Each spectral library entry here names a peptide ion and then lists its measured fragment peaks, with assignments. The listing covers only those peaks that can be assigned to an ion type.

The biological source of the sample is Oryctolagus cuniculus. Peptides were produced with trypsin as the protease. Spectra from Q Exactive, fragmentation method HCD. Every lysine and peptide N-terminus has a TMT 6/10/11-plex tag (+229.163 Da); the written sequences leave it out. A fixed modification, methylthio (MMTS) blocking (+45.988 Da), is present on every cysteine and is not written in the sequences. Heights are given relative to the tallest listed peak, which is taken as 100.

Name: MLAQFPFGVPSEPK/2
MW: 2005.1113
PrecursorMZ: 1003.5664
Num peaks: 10
230.17 94 tag ion
361.21 24 b1
473.33 100 y2
545.33 50 b3
645.39 34 a4
673.39 67 b4
786.45 78 y5
820.46 41 b5
1121.60 27 b8
1186.66 34 y9
Match probability: 0.99